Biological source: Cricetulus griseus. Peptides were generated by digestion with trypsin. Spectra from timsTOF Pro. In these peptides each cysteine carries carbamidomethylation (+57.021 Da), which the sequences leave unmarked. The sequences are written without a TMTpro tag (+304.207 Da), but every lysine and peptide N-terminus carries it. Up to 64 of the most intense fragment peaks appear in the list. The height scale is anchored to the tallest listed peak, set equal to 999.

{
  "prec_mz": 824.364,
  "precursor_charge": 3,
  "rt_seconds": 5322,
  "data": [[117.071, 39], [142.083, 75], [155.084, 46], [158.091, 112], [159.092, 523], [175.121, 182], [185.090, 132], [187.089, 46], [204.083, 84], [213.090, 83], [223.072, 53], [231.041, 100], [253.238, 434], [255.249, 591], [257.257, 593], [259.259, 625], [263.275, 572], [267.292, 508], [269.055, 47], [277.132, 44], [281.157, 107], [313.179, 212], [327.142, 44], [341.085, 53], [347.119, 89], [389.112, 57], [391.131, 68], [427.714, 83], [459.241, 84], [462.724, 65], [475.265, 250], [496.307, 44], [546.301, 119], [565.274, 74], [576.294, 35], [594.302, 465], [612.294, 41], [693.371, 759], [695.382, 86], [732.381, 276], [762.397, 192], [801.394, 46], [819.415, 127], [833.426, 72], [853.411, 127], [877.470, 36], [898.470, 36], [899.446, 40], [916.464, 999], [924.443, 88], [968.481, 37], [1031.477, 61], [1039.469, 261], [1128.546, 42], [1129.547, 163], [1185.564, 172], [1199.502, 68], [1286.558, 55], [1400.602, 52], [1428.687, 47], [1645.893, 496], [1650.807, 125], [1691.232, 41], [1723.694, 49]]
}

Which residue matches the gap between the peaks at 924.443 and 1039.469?
The gap amounts to 115.026; the matching residue is aspartate (D) at residue mass 115.027.

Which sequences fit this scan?
SSDVCADCSGPDPSWASVNR, 99%

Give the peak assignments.
175.121 y(1)
475.265 y(4)
546.301 y(5)
732.381 y(6)
819.415 y(7)
916.464 y(8)
1031.477 y(9)
1128.546 y(10)
1185.564 y(11)
594.302 b(3)
693.371 b(4)
853.411 b(5)
924.443 b(6)
1039.469 b(7)
1199.502 b(8)
158.091 y(1)-17
801.394 y(7)-18
898.470 y(8)-18
899.446 y(8)-17
576.294 b(3)-18
159.092 imm(W)

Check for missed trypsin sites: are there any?
It has none.

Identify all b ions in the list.
b3, b4, b5, b6, b7 and b8.

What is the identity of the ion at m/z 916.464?
The signal at m/z 916.464 is annotated y(8): the last 8 residues (PSWASVNR), charge 1+.

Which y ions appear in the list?
y1, y4, y5, y6, y7, y8, y9, y10 and y11.